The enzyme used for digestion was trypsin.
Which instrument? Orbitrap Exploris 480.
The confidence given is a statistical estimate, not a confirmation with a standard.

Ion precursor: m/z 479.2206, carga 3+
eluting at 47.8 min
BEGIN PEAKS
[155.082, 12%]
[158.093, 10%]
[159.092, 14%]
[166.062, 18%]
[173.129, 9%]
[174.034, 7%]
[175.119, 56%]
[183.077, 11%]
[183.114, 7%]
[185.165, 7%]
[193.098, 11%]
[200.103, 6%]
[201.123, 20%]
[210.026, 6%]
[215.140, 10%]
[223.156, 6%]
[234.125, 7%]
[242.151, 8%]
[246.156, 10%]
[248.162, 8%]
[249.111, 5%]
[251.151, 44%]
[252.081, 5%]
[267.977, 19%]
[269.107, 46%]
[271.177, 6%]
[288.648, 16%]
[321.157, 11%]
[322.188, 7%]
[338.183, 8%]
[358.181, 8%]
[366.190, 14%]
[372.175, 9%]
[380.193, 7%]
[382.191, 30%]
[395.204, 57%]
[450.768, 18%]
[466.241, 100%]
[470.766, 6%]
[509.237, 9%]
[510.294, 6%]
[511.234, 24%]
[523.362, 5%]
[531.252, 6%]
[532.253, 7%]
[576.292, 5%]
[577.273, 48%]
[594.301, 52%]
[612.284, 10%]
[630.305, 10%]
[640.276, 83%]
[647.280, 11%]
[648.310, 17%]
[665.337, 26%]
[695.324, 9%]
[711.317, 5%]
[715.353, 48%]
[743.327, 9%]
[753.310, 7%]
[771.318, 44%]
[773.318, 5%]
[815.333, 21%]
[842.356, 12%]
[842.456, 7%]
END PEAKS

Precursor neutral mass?
The m/z less the proton mass (1.00728), all multiplied by 3, is 1434.640 Da.

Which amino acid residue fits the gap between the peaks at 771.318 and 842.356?
Gap of 71.038 observed, consistent with residue mass 71.037 for alanine (A).

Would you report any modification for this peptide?
The answer is no.

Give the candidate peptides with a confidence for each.
MHLEEMAQAGYR
How sure: 99%

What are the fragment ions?
175.119 → y1
338.183 → y2
395.204 → y3
466.241 → y4
594.301 → y5
665.337 → y6
269.107 → b2
382.191 → b3
511.234 → b4
640.276 → b5
771.318 → b6
842.356 → b7
158.093 → y1-NH3
321.157 → y2-NH3
577.273 → y5-NH3
648.310 → y6-NH3
753.310 → b6-H2O
612.284 → a5
743.327 → a6
200.103 → int AQ
223.156 → int HL-CO
251.151 → int HL
372.175 → int LEE
380.193 → int HLE
509.237 → int HLEE

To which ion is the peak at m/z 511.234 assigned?
The peak at m/z 511.234 is assigned to b4, which represents the first 4 residues (MHLE), charge 1+.